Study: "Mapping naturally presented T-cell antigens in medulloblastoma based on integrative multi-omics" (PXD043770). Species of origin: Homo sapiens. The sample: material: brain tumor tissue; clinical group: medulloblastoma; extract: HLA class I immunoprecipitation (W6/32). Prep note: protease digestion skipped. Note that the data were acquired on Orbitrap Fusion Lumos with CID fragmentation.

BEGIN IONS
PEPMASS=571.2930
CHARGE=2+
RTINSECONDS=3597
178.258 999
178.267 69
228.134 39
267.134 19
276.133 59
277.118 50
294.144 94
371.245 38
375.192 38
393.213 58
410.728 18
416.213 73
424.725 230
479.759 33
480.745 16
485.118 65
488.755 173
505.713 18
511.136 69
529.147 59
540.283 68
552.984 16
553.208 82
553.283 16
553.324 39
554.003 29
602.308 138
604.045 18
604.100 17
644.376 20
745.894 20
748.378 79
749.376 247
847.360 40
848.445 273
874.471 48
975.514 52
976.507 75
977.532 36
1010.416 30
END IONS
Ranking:
- RM[Oxidation]NALFVQF (secure)
Mods: oxidation on M2 | Chemical formula: C52H80N14O13S | Monoisotopic mass: 1140.5750 Da | Matched intensity: 45% | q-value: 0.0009 | Protein match: Transmembrane protein 35B (TMEM35B, Q8NCS4) | Location: 35-43 | Organism: Homo sapiens | Precursor neutral mass: 1140.571 Da | Stretches of unproven order: R1-L5
Fragment matches:
* 848.445 = b7
* 749.376 = b6
* 424.725 = b7(2+)
* 488.755 = b8(2+)
* 602.308 = b5
* 294.144 = y2
* 976.507 = b8
* 416.213 = b7-17(2+)
* 540.283 = y4
* 276.133 = y2-18
* 393.213 = y3
* 277.118 = y2-17
* 228.134 = VQ internal
* 375.192 = b6(2+)